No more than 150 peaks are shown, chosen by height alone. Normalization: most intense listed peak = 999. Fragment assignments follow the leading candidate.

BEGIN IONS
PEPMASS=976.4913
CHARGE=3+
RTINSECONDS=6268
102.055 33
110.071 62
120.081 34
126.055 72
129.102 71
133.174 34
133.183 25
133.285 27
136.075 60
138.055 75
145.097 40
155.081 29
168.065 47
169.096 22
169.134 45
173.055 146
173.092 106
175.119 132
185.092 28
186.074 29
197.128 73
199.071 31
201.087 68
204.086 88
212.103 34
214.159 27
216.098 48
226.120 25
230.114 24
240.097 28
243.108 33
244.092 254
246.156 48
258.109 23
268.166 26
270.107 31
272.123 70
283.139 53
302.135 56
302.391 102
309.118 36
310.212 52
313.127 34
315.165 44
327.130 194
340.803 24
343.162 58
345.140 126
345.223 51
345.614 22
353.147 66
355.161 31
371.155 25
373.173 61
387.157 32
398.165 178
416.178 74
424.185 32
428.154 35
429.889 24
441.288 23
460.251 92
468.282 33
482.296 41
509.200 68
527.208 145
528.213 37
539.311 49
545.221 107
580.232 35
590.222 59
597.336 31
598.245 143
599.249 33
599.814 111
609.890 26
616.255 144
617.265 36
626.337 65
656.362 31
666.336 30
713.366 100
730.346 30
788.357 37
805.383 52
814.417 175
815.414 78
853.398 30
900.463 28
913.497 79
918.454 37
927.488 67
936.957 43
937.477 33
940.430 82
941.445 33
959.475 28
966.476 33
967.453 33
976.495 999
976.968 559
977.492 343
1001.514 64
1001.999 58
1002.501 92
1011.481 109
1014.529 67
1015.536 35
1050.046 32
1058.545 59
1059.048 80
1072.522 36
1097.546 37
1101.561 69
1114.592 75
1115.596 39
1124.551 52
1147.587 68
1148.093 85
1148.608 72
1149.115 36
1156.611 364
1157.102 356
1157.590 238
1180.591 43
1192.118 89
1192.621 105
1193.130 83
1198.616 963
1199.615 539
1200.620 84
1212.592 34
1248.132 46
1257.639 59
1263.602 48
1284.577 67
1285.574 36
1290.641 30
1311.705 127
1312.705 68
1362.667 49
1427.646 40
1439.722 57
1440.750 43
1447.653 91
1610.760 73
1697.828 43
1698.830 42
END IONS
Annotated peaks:
- imm(E), 102.06
- imm(H), 110.07
- imm(F), 120.08
- int(AT-CO), 145.10
- int(AT-H2O), 155.08
- int(AP), 169.10
- int(PV-CO), 169.13
- b(2), 173.06
- int(AT), 173.09
- y(1), 175.12
- int(PS), 185.09
- int(PV), 197.13
- int(AE), 201.09
- int(GAT-H2O), 212.10
- a(3), 216.10
- int(GAT), 230.11
- int(NQ), 243.11
- b(3), 244.09
- y(2), 246.16
- int(APV), 268.17
- int(AEA), 272.12
- int(TAE), 302.14
- int(PVL), 310.21
- b(4)-H2O, 327.13
- b(4), 345.14
- y(3), 345.22
- int(ATAE), 373.17
- int(SGNQ), 387.16
- b(5)-H2O, 398.17
- b(5), 416.18
- int(PVLGT), 468.28
- b(6)-H2O, 527.21
- b(6)-H2O isotope, 528.21
- y(5), 539.31
- b(6), 545.22
- b(7)-H2O, 598.25
- b(7)-H2O isotope, 599.25
- y(12)++, 599.81
- b(7), 616.26
- b(7) isotope, 617.27
- y(6), 626.34
- y(13)++, 656.36
- y(7), 713.37
- y(8), 814.42
- y(8) isotope, 815.41
- y(9), 927.49
- parent+++, 976.50
- y(20)++, 1002.00
- y(20)++ isotope, 1002.50
- y(10), 1014.53
- y(10) isotope, 1015.54
- y(21)-NH3++, 1050.05
- y(21)++, 1058.55
- y(21)++ isotope, 1059.05
- y(11), 1101.56
- y(23)-H2O++, 1147.59
- y(23)-H2O++ isotope, 1148.09
- y(23)-H2O++ 2nd isotope, 1148.61
- y(23)-H2O++ 3rd isotope, 1149.12
- y(23)++, 1156.61
- y(23)++ isotope, 1157.10
- y(23)++ 2nd isotope, 1157.59
- y(12)-H2O, 1180.59
- y(24)++, 1192.12
- y(24)++ isotope, 1192.62
- y(24)++ 2nd isotope, 1193.13
- y(12), 1198.62
- y(12) isotope, 1199.62
- y(12) 2nd isotope, 1200.62
- b(13)-H2O, 1212.59
- y(25)-NH3++, 1248.13
- y(13), 1311.71
- y(13) isotope, 1312.71
- y(17), 1697.83
- y(17) isotope, 1698.83
Proposed peptide: DGATAEAPVLGTFSGNQLPSSITSSGHVAR
Probability: 99%
Monoisotopic mass: 2926.4421 Da
Mass error: +3.4 ppm
Bonds covered: 21 of 29
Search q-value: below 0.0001
Neutral mass: 2926.452 Da
Residues the ladder does not order: D1-G2, P8-V9, G11-F13, S14-Q17, G26-H27

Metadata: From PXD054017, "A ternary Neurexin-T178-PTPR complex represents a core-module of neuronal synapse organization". The study's record names Mus musculus and Rattus norvegicus. The sample: material: brain membrane fraction; treatment: none (input membranes); method: Q Exactive HF-X, HCD top25. Protein cleavage by trypsin. Tandem mass spectra were obtained by HCD.